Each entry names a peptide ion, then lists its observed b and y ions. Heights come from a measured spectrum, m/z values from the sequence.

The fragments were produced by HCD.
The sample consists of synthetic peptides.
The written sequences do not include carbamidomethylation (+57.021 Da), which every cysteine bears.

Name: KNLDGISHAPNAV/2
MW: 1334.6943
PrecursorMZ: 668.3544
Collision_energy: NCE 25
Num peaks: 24
118.086 1 y1
189.123 2 y2
243.145 5 b2
303.166 3 y3
356.229 8 b3
400.219 79 y4
433.230 2 y9^2
468.749 7 b9^2
471.256 47 y5
517.275 4 b10^2
528.278 1 b5
574.296 32 b11^2
604.307 3 y12^2
608.315 7 y6
609.815 100 b12^2
641.362 19 b6
695.347 21 y7
728.394 5 b7
865.453 35 y9
936.490 63 b9
980.480 10 y10
1033.542 1 b10
1093.564 9 y11
1207.607 13 y12

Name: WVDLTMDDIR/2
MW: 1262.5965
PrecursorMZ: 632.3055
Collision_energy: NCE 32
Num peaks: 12
175.119 8 y1
286.155 17 b2
288.203 59 y2
401.182 16 b3
403.230 10 y3
514.266 1 b4
518.257 6 y4
649.297 15 y5
750.345 33 y6
863.429 25 y7
978.456 100 y8
1077.525 18 y9

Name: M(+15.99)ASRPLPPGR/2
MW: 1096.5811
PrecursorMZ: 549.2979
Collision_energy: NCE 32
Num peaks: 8
175.119 59 y1
219.080 16 b2
385.205 18 b7^2
426.246 45 y4
462.213 20 b4
636.383 100 y6
672.350 39 b6
923.477 29 b9

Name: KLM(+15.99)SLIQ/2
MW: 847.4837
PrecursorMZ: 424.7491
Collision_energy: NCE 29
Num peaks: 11
147.076 100 y1
242.186 1 b2
260.160 11 y2
295.173 1 b5^2
351.715 1 b6^2
373.245 1 y3
389.222 4 b3
460.277 1 y4
476.254 5 b4
589.338 26 b5
702.422 22 b6